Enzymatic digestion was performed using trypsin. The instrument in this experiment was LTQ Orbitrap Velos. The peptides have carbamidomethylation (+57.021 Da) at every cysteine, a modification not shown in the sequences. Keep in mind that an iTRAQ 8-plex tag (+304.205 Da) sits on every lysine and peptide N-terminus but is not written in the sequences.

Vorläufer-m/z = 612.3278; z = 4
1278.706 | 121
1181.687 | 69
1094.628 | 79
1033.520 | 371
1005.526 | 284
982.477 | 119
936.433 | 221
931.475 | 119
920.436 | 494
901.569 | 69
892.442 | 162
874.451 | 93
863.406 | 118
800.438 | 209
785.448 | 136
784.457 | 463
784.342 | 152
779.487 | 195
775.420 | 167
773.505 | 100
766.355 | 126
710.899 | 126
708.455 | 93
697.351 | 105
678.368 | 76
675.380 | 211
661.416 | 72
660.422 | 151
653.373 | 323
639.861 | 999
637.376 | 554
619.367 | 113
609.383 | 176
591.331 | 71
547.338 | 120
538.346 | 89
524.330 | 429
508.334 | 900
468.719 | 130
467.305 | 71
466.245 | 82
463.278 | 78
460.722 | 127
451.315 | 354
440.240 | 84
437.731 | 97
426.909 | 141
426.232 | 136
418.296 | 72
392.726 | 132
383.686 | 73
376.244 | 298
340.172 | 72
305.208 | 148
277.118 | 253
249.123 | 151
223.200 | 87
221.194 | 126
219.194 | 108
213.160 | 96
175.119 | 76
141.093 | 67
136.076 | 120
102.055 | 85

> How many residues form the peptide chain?
21 residues long.

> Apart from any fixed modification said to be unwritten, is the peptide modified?
Yes. Modification list: oxidation on M4.

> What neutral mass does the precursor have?
Using (m/z − 1.00728) × 4, the mass is 2445.282 Da.

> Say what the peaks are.
175.119	y_1+ +R
538.346	y_4+ +HLI
609.383	y_5+ +A
708.455	y_6+ +V
779.487	y_7+ +A
1094.628	y_10+ +DSL
591.331	y_11++ +S
1278.706	y_12+ +P
639.861	y_12++
426.909	y_12+++
675.380	y_13++ +A
710.899	y_14++ +A
775.420	y_15++ +E
376.244	b_1+ +A
463.278	b_2+ +S
697.351	b_4+ +SM(ox)
102.055	immonium E

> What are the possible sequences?
ASSM(ox)SIEAAPSDSLAVAHLIR 99%

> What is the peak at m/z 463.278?
m/z 463.278 is due to b_2+, that is, the first 2 residues (AS), charge 1+.

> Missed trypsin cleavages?
None present.

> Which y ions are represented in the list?
y1, y4, y5, y6, y7, y10, y11, y12, y13, y14 and y15.

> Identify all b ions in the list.
b1, b2 and b4.